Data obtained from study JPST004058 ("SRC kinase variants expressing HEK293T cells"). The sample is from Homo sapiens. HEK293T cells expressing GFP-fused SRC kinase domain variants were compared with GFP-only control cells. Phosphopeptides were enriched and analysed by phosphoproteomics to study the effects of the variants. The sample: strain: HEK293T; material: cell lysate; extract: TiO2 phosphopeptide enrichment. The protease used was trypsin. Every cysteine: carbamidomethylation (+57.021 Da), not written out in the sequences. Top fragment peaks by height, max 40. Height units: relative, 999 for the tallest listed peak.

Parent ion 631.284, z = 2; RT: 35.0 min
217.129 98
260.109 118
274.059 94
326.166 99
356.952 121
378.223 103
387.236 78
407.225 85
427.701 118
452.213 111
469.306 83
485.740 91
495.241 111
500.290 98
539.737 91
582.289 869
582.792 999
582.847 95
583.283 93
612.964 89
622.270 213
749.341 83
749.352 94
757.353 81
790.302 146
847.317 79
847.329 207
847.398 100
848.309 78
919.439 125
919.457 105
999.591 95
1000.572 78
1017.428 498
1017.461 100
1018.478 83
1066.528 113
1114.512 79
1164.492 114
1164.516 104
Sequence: PFGLGSES(+79.97)PYK
Estimated probability: 0.85
Next best: PFGLGS(+79.97)ESPYK (0.15)
Chemical formula: C55H81N12O20P | Intensity explained: 60% | Bond coverage: 5 of 10 | Protein match: Regulation of nuclear pre-mRNA domain-containing protein 2 (RPRD2, Q5VT52) | Taxon: Homo sapiens
Ions assigned for the leading candidate:
582.792 → prec-H3PO4++ isotope
582.289 → prec-H3PO4++
1017.428 → y9+
622.270 → prec-H2O++
847.329 → y7+
790.302 → y6+
1164.492 → y10+
1066.528 → y10-H3PO4+
919.457 → y9-H3PO4+
1017.461 → b10-H3PO4+
217.129 → a2+
407.225 → y3+
749.341 → y7-H3PO4+
757.353 → b8-H3PO4+